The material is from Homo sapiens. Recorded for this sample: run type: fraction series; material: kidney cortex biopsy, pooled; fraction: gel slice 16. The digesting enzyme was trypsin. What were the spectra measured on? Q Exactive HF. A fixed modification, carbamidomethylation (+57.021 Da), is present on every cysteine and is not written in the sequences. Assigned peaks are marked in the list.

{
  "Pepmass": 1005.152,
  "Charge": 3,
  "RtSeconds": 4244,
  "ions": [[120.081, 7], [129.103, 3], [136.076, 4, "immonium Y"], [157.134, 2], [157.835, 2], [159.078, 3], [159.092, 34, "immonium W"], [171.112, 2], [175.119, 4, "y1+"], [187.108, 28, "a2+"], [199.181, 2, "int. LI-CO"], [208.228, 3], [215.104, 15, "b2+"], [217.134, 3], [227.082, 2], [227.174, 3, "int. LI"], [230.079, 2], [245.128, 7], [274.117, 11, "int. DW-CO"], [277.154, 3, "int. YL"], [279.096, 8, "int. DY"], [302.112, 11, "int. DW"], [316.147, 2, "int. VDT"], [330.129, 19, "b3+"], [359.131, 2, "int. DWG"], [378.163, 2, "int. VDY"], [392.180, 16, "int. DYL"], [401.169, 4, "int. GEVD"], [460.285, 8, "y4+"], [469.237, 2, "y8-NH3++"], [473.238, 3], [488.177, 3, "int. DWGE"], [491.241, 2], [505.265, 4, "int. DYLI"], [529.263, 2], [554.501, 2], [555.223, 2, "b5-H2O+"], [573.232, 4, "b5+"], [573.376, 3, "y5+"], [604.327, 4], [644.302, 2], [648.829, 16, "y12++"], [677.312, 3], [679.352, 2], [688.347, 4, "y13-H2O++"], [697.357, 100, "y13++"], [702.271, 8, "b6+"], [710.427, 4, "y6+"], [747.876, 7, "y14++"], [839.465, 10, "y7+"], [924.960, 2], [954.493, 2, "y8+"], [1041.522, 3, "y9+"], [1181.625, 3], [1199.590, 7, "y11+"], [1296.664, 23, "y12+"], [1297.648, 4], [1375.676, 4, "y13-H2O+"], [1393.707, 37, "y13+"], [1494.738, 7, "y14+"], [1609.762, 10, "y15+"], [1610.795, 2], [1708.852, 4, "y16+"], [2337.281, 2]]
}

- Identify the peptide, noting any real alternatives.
  DVDWGEVDYLIVDTPPGTSDEHLSVVR (0.99)

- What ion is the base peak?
  You are looking at y13++ at m/z 697.357, which corresponds to the last 13 residues (PPGTSDEHLSVVR), charge 2+.

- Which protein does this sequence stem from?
  Cytosolic Fe-S cluster assembly factor NUBP1 (NUBP1, P53384), residues 159 to 185.

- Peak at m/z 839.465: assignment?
  m/z 839.465 is due to y7+, that is, the last 7 residues (EHLSVVR), charge 1+.

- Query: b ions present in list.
  b2, b3, b5 and b6.